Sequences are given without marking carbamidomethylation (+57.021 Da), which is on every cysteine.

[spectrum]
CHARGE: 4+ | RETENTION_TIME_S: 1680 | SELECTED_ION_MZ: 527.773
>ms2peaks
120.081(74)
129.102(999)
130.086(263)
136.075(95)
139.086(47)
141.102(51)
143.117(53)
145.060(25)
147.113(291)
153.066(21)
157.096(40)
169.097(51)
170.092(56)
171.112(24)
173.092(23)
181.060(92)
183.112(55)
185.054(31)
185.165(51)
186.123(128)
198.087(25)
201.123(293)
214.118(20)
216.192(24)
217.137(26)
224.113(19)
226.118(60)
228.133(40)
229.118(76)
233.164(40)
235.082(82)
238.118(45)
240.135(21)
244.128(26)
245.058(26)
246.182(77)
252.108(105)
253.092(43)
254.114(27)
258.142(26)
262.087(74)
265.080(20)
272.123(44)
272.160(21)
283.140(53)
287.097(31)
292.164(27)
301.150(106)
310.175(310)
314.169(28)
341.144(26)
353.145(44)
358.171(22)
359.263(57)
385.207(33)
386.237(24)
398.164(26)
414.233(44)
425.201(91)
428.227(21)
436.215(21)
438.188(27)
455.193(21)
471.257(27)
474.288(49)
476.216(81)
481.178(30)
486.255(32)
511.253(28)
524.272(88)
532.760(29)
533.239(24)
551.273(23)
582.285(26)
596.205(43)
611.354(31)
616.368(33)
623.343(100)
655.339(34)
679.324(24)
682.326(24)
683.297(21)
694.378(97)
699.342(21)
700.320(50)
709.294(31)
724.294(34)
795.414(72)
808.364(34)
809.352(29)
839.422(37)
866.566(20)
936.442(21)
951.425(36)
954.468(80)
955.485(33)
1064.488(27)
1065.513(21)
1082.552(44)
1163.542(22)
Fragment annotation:
147.11 → y1 +K
246.18 → y2 +V
359.26 → y3 +L
474.29 → y4 +D
611.35 → y5 +H
839.42 → y7 +NN
954.47 → y8 +D
1082.55 → y9 +K
655.34 → y12^2 +GGL
186.12 → b2 +GK
301.15 → b3 +D
414.23 → b4 +L
700.32 → b7 +NN[Deamidated]G
129.10 → y1-18
130.09 → y1-17
936.44 → y8-18
1065.51 → y9-17
169.10 → b2-17
283.14 → b3-18
511.25 → b5-17
682.33 → b7-18
683.30 → b7-17
386.24 → a4
214.12 → int(GVG)
228.13 → int(GGL)
272.12 → int(N[Deamidated]GV)
287.10 → int(NN[Deamidated]G)
358.17 → int(KDN)
471.26 → int(KDLN)
481.18 → int(DNNH)
Best match: GKDLNN[Deamidated]GVGGLKDNNHDLVK
Confidence: more likely than not, 65%
Close rivals: GKDLN[Deamidated]NGVGGLKDNNHDLVK (less likely, 25%)

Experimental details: Organisms in this study: Candida albicans and Proteus mirabilis HI4320. Conditions of this sample: strain: HI4320; medium: KBM cell culture medium; treatment: none (unconditioned medium); time: 5 h. The digestion used trypsin. Note that the instrument was Q Exactive HF.